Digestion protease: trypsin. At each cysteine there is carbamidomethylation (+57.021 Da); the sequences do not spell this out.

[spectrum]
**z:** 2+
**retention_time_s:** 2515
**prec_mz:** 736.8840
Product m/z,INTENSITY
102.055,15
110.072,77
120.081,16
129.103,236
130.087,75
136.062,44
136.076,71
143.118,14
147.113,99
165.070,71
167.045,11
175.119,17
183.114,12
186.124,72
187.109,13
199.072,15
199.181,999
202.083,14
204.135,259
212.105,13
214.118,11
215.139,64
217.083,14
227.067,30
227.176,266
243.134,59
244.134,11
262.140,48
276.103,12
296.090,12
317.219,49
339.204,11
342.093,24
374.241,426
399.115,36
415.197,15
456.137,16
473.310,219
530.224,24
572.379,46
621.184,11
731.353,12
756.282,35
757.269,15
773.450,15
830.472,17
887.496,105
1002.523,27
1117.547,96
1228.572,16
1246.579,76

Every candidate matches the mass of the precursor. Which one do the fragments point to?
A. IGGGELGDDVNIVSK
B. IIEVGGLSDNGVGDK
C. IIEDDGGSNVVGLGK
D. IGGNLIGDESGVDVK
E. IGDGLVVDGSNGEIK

C

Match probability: 0.99
Assignments:
y(1): 147.113
y(2): 204.135
y(3): 317.219
y(4): 374.241
y(5): 473.310
y(6): 572.379
y(8): 773.450
y(9): 830.472
y(10): 887.496
y(11): 1002.523
y(12): 1117.547
y(13): 1246.579
b(2): 227.176
y(1)-H2O: 129.103
y(1)-NH3: 130.087
y(2)-H2O: 186.124
y(2)-NH3: 187.109
y(13)-H2O: 1228.572
a(2): 199.181
int. SN: 202.083
int. NV: 214.118
int. IE-CO: 215.139
int. IE: 243.134
immonium E: 102.055